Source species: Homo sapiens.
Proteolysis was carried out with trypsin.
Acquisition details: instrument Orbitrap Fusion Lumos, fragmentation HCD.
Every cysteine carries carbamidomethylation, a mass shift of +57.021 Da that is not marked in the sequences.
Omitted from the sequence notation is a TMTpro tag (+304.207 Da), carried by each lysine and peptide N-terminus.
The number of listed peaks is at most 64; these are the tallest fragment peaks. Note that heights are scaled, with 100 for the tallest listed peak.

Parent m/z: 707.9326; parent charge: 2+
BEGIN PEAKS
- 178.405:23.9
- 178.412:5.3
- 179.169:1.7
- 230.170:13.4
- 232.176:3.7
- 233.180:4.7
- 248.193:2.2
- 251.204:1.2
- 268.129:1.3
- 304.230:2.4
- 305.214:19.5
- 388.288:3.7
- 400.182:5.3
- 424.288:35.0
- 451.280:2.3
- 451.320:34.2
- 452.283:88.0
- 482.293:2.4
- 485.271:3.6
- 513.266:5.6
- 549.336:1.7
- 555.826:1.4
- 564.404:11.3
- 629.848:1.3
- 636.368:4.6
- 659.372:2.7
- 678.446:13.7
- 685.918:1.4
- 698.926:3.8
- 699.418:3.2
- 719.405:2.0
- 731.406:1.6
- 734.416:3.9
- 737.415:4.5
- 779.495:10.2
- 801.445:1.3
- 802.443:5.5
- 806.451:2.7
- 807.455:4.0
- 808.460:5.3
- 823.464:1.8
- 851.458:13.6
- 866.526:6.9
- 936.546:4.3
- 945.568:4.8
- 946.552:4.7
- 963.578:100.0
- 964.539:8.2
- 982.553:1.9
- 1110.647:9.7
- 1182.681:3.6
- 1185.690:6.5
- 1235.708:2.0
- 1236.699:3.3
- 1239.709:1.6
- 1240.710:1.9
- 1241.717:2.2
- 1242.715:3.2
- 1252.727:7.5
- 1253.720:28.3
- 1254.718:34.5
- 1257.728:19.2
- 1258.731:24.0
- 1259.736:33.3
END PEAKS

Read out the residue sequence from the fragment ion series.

Neutral mass 1413.851 Da (precursor m/z 707.9326, 2+).

Series: y; read from: C-terminus; start: water plus a proton (19.018):
y1 451.320: +432.302 = K(+304.21)
y2 564.404: +113.084 = L/I
y3 678.446: +114.042 = N
y4 779.495: +101.049 = T
y5 866.526: +87.031 = S
y6 963.578: +97.052 = P
The whole peptide (MH+) lies 451.28 above the last y ion, matching F with the terminal +304.21

From a start of one proton (1.007), the b ions read from the N-terminal end:
b1 452.283: +451.276 = F with the terminal +304.21
b2 549.336: +97.053 = P
b3 636.368: +87.032 = S
b4 737.415: +101.047 = T
b5 851.458: +114.043 = N
b6 964.539: +113.081 = L/I
Gap between the last b ion and the whole peptide (MH+, less water): 432.31 = K(+304.21)

Result: FPSTNIK, 1413.848 Da (calculated). Note that the steps do not separate L from I.

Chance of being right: 99%
Ion assignments: 963.58 y6, 452.28 b1, 424.29 a1, 451.32 y1, 305.21 cleaved tag, 678.45 y3, 851.46 b5, 564.40 y2, 779.50 y4, 964.54 b6, 866.53 y5, 513.27 int(PSTNI), 400.18 int(PSTN), 945.57 y6-H2O, 946.55 y6-NH3, 636.37 b3, 737.42 b4, 936.55 a6, 698.93 prec-H2O++, 699.42 prec-NH3++, 482.29 y6++, 719.41 b4-H2O, 823.46 a5, 549.34 b2